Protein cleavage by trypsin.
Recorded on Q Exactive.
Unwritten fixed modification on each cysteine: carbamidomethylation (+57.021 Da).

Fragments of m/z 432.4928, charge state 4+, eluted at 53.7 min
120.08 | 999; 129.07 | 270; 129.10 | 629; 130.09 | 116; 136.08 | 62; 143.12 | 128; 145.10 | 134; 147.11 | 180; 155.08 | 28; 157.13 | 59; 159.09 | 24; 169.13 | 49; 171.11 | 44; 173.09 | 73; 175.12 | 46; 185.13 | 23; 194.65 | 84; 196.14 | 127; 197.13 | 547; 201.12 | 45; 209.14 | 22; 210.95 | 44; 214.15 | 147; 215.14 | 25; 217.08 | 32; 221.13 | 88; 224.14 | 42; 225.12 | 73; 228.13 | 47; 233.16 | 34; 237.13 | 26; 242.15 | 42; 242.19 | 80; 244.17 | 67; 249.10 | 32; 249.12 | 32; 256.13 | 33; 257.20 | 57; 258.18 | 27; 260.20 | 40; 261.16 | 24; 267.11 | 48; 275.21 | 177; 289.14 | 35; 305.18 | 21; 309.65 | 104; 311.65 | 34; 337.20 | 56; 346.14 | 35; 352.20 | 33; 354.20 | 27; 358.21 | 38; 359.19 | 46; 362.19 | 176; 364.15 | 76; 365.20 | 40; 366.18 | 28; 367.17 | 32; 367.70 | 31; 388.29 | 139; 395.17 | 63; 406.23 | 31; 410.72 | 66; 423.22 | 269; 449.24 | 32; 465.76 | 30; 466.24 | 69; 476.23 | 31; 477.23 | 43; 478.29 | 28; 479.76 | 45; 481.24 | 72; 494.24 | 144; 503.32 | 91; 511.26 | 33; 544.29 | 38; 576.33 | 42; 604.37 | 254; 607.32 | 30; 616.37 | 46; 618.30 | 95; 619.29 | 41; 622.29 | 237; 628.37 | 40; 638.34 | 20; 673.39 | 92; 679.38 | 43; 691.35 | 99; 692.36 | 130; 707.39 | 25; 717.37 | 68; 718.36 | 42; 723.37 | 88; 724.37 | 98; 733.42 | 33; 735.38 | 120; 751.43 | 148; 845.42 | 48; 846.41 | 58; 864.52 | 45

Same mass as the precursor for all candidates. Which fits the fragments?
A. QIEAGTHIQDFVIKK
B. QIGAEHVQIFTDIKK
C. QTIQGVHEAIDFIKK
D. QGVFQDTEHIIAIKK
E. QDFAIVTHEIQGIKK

Option: B; peptide: QIGAEHVQIFTDIKK. In terms of matched b and y ions, the counts are 5 for A, 11 for B, 4 for C, 4 for D and 4 for E.

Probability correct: 0.99
Peak identities: immonium F (120.08), internal GA (129.07), y1-H2O (129.10), y1-NH3 (130.09), internal IG-CO (143.12), y1 (147.11), internal IG (171.11), y3²⁺ (194.65), internal HV-CO (209.14), a2 (214.15), internal TD (217.08), internal FT-CO (221.13), b2-H2O (224.14), b2-NH3 (225.12), internal VQ (228.13), internal HV (237.13), b2 (242.15), internal IK (242.19), internal EH-H2O (249.10), internal FT (249.12), y2-H2O (257.20), y2-NH3 (258.18), internal EH (267.11), y2 (275.21), b6-H2O²⁺ (309.65), internal FTD-H2O (346.14), b4-H2O (352.20), b7-H2O²⁺ (359.19), internal FTD (364.15), internal EHV (366.18), y3 (388.29), internal GAEH (395.17), b8-H2O²⁺ (423.22), internal IFTD (477.23), b9-H2O²⁺ (479.76), b5-H2O (481.24), internal EHVQ (494.24), y4 (503.32), y5 (604.37), b6-H2O (618.30), b6-NH3 (619.29), y11²⁺ (679.38), a7 (707.39), b7-H2O (717.37), b7-NH3 (718.36), y6-H2O (733.42), b7 (735.38), y6 (751.43), b8-H2O (845.42), b8-NH3 (846.41), y7 (864.52)